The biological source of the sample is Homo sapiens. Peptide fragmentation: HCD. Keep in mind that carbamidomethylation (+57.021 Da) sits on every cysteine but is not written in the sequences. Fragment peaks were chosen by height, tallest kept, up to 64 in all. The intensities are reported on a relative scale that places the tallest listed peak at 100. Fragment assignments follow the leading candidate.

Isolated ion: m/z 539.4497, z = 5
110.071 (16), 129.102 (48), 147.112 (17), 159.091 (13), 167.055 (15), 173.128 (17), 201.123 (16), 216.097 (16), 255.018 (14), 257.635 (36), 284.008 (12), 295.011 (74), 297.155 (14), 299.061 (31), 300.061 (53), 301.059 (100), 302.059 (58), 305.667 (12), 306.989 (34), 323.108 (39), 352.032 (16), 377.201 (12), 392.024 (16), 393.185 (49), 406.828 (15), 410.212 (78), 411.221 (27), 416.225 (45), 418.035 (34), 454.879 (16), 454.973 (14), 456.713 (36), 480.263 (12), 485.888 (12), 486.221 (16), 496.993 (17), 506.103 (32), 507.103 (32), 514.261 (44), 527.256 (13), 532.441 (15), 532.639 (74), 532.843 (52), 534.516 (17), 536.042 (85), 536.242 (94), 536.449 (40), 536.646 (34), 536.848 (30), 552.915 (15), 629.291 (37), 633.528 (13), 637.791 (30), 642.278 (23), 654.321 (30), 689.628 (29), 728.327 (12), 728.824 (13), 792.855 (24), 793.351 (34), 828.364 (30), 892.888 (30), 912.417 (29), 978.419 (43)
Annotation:
147.11 → y1+ +K
377.20 → y3+ +TE
514.26 → y4+ +H
257.64 → y4++
629.29 → y5+ +D
912.42 → y7+ +PW
456.71 → y7++
728.33 → y11++
485.89 → y11+++
792.86 → y12++ +E
828.36 → y13++ +A
892.89 → y14++ +E
978.42 → y16++ +GN
410.21 → b4+
305.67 → b6++ +IS
129.10 → y1-H2O+
393.19 → b4-NH3+
297.16 → b6-NH3++
536.04 → precursor-NH3^5
110.07 → imm H
159.09 → imm W
486.22 → y11+++ M+1
536.24 → precursor-NH3^5 M+1
728.82 → y11++ M+1
793.35 → y12++ M+1
What it could be:
1. KGSHISQGNEAEEREEPWDHTEK: almost certain
Calculated monoisotopic mass: 2692.2113 Da
Precursor error: +0.3 ppm
Share of listed intensity explained: 42%
Protein's organism: Homo sapiens
Observed mass: 2692.212 Da
Order not shown by the fragments: K1-H4, I5-S6, G8-N9, E13-E16, P17-W18, T21-E22